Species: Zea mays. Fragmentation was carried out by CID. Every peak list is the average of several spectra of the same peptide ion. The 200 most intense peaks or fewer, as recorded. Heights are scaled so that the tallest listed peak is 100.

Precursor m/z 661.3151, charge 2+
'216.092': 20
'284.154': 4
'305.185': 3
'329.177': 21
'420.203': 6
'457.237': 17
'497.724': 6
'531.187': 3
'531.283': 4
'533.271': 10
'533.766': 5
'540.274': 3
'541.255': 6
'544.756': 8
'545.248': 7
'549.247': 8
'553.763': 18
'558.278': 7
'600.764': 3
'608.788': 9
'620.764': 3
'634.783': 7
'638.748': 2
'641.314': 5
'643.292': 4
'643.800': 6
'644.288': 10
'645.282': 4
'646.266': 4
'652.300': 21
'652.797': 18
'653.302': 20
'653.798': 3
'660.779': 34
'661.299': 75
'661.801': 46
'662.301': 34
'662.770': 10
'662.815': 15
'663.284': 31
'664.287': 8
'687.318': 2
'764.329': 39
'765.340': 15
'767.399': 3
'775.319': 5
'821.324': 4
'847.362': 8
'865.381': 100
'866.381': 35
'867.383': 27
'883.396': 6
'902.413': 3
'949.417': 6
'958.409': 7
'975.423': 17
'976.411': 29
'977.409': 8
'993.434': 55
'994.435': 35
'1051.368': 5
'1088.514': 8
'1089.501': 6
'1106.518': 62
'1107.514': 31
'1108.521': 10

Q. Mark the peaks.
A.
| m/z | ion |
|---|---|
| 305.19 | y3+ |
| 420.20 | y4+ |
| 549.25 | y5+ |
| 663.28 | y6+ |
| 764.33 | y7+ |
| 865.38 | y8+ |
| 993.43 | y9+ |
| 1106.52 | y10+ |
| 553.76 | y10++ |
| 216.09 | b2+ |
| 329.18 | b3+ |
| 457.24 | b4+ |
| 558.28 | b5+ |
| 902.41 | b8+ |
| 645.28 | y6-H2O+ |
| 646.27 | y6-NH3+ |
| 847.36 | y8-H2O+ |
| 975.42 | y9-H2O+ |
| 976.41 | y9-NH3+ |
| 1089.50 | y10-NH3+ |
| 544.76 | y10-H2O++ |
| 545.25 | y10-NH3++ |
| 608.79 | y11-H2O++ |
| 540.27 | b5-H2O+ |
| 541.26 | b5-NH3+ |
| 641.31 | b6-H2O+ |
| 652.30 | parent-H2O++ |
| 661.30 | parent++ |
| 652.80 | parent-H2O++ 13C |
| 653.30 | parent-H2O++ 13C2 |
| 653.80 | parent-H2O++ 13C3 |
| 661.80 | parent++ 13C |
| 662.30 | parent++ 13C2 |
| 664.29 | y6+ 13C |
| 765.34 | y7+ 13C |
| 866.38 | y8+ 13C |
| 867.38 | y8+ 13C2 |
| 977.41 | y9-NH3+ 13C |
| 994.44 | y9+ 13C |
| 1107.51 | y10+ 13C |
| 1108.52 | y10+ 13C2 |

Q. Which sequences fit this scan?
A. SQLQTTNEDASK
Reliability: 99%

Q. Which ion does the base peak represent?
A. Assignment for m/z 865.381: y8+, i.e. the last 8 residues (TTNEDASK), charge 1+.

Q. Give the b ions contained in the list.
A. b2, b3, b4, b5 and b8.